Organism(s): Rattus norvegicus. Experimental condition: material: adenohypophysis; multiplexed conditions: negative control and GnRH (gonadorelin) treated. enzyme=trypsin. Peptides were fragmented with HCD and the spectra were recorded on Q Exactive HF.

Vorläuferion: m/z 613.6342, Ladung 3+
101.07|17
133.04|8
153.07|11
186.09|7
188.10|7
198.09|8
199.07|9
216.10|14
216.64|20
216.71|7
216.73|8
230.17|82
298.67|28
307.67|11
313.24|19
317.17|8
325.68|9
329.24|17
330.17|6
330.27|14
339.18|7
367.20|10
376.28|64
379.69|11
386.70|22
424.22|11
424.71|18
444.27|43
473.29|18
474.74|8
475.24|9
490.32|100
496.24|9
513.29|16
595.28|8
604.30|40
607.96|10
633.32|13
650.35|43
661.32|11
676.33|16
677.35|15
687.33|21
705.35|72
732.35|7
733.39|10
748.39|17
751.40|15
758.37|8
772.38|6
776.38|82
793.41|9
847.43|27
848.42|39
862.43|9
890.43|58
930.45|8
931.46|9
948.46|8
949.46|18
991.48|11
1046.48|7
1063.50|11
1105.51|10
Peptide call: (+229.16)-VDC(+57.02)TANTN(-17.03)TC(+57.02)NK(+229.16) [likely, 75%]
Neutral mass: 1837.881 Da
Peak labels:
101.07|17 "n/a"
133.04|8 "Imm-C(cam)"
153.07|11 "n/a"
186.09|7 "internal AN"
188.10|7 "internal NT-CO"
198.09|8 "internal NT-H2O"
199.07|9 "internal TN(-17.03)"
216.10|14 "internal NT"
216.64|20 "n/a"
216.71|7 "n/a"
216.73|8 "n/a"
230.17|82 "intact tag"
298.67|28 "n/a"
307.67|11 "n/a"
313.24|19 "n/a"
317.17|8 "y3-NH3^2"
325.68|9 "y3^2"
329.24|17 "b1"
330.17|6 "n/a"
330.27|14 "n/a"
339.18|7 "n/a"
367.20|10 "y4-H2O^2"
376.28|64 "y1"
379.69|11 "n/a"
386.70|22 "n/a"
424.22|11 "n/a"
424.71|18 "y5^2"
444.27|43 "b2"
473.29|18 "y2-NH3"
474.74|8 "n/a"
475.24|9 "y6^2"
490.32|100 "y2"
496.24|9 "n/a"
513.29|16 "n/a"
595.28|8 "n/a"
604.30|40 "b3"
607.96|10 "p-NH3^3"
633.32|13 "y3-NH3"
650.35|43 "y3"
661.32|11 "n/a"
676.33|16 "n/a"
677.35|15 "a4"
687.33|21 "b4-H2O"
705.35|72 "b4"
732.35|7 "n/a"
733.39|10 "y4-H2O"
748.39|17 "a5"
751.40|15 "y4"
758.37|8 "b5-H2O"
772.38|6 "n/a"
776.38|82 "b5"
793.41|9 "n/a"
847.43|27 "n/a"
848.42|39 "y5"
862.43|9 "a6"
890.43|58 "b6"
930.45|8 "n/a"
931.46|9 "y6-H2O"
948.46|8 "n/a"
949.46|18 "y6"
991.48|11 "b7"
1046.48|7 "y7-NH3"
1063.50|11 "y7"
1105.51|10 "n/a"